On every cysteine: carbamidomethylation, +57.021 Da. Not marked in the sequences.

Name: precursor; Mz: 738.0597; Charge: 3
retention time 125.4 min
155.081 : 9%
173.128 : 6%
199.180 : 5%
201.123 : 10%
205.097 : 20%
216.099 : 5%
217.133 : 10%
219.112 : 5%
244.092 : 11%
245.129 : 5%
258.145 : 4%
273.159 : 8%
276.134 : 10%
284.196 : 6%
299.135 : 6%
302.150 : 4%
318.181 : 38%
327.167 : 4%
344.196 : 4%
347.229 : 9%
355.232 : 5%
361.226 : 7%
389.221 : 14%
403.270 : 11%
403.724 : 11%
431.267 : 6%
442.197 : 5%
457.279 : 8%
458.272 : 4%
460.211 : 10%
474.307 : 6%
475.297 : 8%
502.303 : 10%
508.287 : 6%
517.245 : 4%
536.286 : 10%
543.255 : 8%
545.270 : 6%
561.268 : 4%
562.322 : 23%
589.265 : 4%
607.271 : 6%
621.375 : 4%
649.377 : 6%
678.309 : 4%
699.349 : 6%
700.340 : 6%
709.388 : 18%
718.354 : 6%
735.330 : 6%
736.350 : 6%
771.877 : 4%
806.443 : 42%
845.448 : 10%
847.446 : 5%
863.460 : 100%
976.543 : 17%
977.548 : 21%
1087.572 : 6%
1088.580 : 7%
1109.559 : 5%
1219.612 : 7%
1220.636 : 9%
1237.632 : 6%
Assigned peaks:
- 347.229: y3
- 562.322: y5
- 709.388: y6
- 806.443: y7
- 403.724: y7(2+)
- 863.460: y8
- 976.543: y9
- 205.097: b2
- 318.181: b3
- 431.267: b4
- 502.303: b5
- 649.377: b6
- 457.279: y4-H2O
- 845.448: y8-H2O
- 1087.572: y10-NH3
- 403.270: a4
- 474.307: a5
- 621.375: a6
- 155.081: GP internal
- 173.128: SL-CO internal
- 201.123: SL internal
- 216.099: SQ internal
- 217.133: PF-CO internal
- 219.112: AF internal
- 244.092: DQ internal
- 245.129: PF internal
- 276.134: AFG internal
- 284.196: GLI internal
- 302.150: GPF internal
- 355.232: GLIA internal
- 389.221: IAFG internal
- 561.268: PFSQT internal
- 977.548: y9 13C
- 1088.580: y10-NH3 13C
Peptide call: FGLIAFGSSLDQIGPFSQTVK (0.99)
Elemental formula: C103H158N24O30 | Theoretical neutral mass: 2211.1576 Da | Mass error: -0.1 ppm | Intensity explained: 73% | Backbone bonds with an ion: 11 of 20 | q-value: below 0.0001 | Species: Streptococcus mutans | Residues whose order the peaks leave open: F1-G2, G7-Q12, S17-Q18, T19-K21

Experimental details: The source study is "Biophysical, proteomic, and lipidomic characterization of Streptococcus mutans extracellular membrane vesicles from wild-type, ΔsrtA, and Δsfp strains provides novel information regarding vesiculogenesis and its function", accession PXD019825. The specimen is from Streptococcus mutans serotype C. The sample: material: cytoplasmic membrane; medium: Terleckyj defined medium; genotype: sfp deletion. The enzyme used for digestion was trypsin. For these measurements the instrument was Q Exactive HF.